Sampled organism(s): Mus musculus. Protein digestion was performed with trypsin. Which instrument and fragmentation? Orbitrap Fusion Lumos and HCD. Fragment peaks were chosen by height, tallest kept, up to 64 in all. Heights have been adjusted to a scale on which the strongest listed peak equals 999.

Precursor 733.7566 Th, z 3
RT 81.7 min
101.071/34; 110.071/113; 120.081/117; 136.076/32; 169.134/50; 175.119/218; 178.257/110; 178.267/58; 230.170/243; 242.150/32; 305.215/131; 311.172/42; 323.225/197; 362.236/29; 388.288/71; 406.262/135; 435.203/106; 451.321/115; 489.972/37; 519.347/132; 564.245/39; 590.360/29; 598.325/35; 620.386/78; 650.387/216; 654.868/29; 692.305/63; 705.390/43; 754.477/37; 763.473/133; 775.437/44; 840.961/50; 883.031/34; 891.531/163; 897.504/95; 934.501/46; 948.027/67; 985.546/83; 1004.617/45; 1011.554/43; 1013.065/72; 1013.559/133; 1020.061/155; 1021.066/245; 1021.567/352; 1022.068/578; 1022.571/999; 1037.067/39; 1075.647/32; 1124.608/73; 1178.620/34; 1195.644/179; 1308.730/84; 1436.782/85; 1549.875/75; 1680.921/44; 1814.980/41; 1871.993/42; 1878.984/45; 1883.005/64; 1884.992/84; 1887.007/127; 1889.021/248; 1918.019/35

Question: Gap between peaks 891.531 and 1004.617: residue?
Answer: The match is leucine or isoleucine (L/I): gap 113.086, residue mass 113.084.

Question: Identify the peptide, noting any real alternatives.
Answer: [TMTpro]-TLMLQIAK[TMTpro]QEMER
Confidence: 99%

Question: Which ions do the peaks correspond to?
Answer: 101.071 = imm(Q), 175.119 = y1, 305.215 = intact tag, 406.262 = b1, 435.203 = y3, 519.347 = b2, 564.245 = y4, 598.325 = y7²⁺, 650.387 = b3, 654.868 = y8²⁺, 692.305 = y5, 754.477 = b8²⁺, 763.473 = b4, 775.437 = y10²⁺, 840.961 = y11²⁺, 883.031 = b10²⁺, 891.531 = b5, 897.504 = y12²⁺, 1004.617 = b6, 1013.065 = b12²⁺, 1013.559 = b12²⁺ 13C, 1075.647 = b7, 1124.608 = y6, 1178.620 = y7-NH3, 1195.644 = y7, 1308.730 = y8, 1436.782 = y9, 1549.875 = y10, 1680.921 = y11

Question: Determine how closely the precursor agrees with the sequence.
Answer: m/z calculated: 733.7544. Resulting error: +3.1 ppm.